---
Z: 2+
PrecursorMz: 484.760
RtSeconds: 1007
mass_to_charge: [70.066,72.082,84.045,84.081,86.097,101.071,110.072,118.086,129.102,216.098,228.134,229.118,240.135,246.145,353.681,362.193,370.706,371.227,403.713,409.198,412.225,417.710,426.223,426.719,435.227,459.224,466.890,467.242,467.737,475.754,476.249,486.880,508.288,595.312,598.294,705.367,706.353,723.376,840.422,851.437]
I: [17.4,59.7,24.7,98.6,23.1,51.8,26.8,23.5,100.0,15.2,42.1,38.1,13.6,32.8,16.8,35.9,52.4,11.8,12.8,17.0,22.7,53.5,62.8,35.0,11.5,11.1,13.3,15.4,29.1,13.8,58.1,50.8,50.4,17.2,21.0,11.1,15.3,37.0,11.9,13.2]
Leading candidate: KEIHSQQV
Match probability: 99%
Modified residues: none; Calculated monoisotopic mass: 967.5087 Da; From protein: Syntaxin-18 (STX18, Q9P2W9); Stretches of unproven order: E2-I3, S5-Q6
Identified fragments:
118.086  y1
246.145  y2
598.294  y5
840.422  y7
371.227  b3
508.288  b4
723.376  b6
362.193  b6(2+)
851.437  b7
426.223  b7(2+)
228.134  y2-H2O
229.118  y2-NH3
240.135  b2-H2O
705.367  b6-H2O
706.353  b6-NH3
353.681  b6-NH3(2+)
417.710  b7-NH3(2+)
475.754  p-H2O(2+)
476.249  p-NH3(2+)
216.098  int SQ
72.082  imm. V
84.045  imm. E-H2O
84.081  imm. K-NH3
86.097  imm. L/I
101.071  imm. Q
110.072  imm. H

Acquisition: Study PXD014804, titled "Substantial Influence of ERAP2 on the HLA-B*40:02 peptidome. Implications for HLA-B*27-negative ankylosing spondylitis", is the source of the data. This one is from Homo sapiens. Recorded for this sample: strain: HMy2.C1R transfected with HLA-B*40:02; material: B lymphoblastoid cells; extract: HLA class I-bound peptides (W6/32 immunoaffinity, acid elution). No protease was used to prepare these peptides. Spectra were recorded on Q Exactive using HCD fragmentation.